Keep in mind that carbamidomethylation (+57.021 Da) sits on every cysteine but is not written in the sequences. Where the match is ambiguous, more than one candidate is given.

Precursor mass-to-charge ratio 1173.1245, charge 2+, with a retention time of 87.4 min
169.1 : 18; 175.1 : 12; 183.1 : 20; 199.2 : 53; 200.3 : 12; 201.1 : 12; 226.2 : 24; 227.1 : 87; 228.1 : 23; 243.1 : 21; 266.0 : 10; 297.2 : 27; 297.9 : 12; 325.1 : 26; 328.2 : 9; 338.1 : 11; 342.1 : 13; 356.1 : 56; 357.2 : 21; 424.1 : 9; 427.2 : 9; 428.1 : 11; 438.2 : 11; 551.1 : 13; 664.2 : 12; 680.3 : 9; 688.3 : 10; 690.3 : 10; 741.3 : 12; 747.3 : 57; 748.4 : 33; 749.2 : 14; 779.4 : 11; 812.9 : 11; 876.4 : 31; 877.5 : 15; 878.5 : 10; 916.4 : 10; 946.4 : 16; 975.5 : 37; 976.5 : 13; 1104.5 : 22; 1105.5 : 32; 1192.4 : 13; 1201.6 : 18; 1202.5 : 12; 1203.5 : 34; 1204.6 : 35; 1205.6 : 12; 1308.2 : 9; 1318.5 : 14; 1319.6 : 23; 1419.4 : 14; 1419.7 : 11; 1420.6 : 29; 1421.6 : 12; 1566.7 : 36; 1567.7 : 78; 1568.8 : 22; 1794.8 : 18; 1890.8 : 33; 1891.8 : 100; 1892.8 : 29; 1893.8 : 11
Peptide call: LLEVPAGVFTDVEVEGPAVTFR
Confidence: firm, 99%
Modifications: none
Chemical formula: C108H169N25O33
Calculated monoisotopic mass: 2344.2315 Da
Share of listed intensity explained: 44%
Bonds covered: 14 of 21
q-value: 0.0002
Neutral mass: 2344.234 Da
Order not fixed by the main ion series: P5-G7, P17-F21
Annotated peaks: [(175.1, "y1"), (199.2, "a2"), (227.1, "b2"), (328.2, "a3"), (338.1, "b3-H2O"), (356.1, "b3"), (427.2, "a4"), (438.2, "b4-NH3"), (680.3, "b7"), (690.3, "y6"), (747.3, "y7"), (748.4, "y7 isotope"), (779.4, "b8"), (876.4, "y8"), (877.5, "y8 isotope"), (946.4, "y18 2+"), (975.5, "y9"), (976.5, "y9 isotope"), (1104.5, "y10"), (1203.5, "y11"), (1318.5, "y12"), (1419.7, "y13"), (1566.7, "y14"), (1890.8, "y18")]

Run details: The peptides result from digestion with trypsin. The fragments were produced by HCD. MS2 resolution: low (0.5 m/z tolerance).